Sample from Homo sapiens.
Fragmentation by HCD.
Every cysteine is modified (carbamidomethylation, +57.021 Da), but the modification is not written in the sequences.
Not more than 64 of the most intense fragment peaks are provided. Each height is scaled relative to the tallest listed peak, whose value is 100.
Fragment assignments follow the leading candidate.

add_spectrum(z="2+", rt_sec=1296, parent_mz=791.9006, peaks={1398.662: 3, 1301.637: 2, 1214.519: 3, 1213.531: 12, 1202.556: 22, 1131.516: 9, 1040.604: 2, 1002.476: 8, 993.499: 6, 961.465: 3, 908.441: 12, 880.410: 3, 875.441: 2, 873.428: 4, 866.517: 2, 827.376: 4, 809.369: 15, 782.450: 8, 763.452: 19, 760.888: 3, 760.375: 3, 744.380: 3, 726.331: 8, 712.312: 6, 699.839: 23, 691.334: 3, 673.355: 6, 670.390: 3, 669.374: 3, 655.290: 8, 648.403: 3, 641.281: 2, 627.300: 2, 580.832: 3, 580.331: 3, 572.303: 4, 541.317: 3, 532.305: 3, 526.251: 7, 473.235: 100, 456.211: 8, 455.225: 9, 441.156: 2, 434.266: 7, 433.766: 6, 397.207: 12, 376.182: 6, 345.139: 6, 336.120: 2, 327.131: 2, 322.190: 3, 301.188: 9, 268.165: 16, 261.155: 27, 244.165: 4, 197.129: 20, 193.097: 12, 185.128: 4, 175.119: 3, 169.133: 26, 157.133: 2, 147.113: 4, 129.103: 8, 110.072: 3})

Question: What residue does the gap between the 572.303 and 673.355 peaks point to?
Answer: Observed difference: 101.052. Matching residue: threonine (T). Residue mass: 101.048.

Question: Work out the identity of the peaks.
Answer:
ion	m/z
y(4)	473.24
y(2)	261.16
internal PV-28	169.13
y(13)^2	699.84
y(11)	1202.56
internal PV	197.13
internal APV	268.17
internal PVAE	397.21
y(4)-18	455.23
y(10)	1131.52
y(9)	1002.48
internal PVAEEE	655.29
y(1)-18	129.10
y(4)-17	456.21
internal PVAEE	526.25
y(6)	673.36
y(3)	376.18
b(10)-18	993.50
y(5)	572.30
y(1)	147.11
y(8)	873.43
b(2)	185.13
y(7)	744.38
y(13)	1398.66
y(13)-17^2	691.33
internal PN(+0.98)N	327.13
a(2)	157.13

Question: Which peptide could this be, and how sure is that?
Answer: IAPVAEEEATVPN(+0.98)NK - good; IAPVAEEEATVPNN(+0.98)K - speculative
These differ only in where the modification sits.

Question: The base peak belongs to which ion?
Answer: At m/z 473.235: y(4), corresponding to the last 4 residues (PNNK), charge 1+.

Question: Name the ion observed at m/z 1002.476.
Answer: m/z 1002.476 is y(9): the last 9 residues (EEATVPNNK), charge 1+.

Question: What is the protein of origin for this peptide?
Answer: L-lactate dehydrogenase B chain (LDHB, P07195), residues 9 to 23.

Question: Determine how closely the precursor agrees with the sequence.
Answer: theoretical_mz=791.9016; error=-1.2 ppm.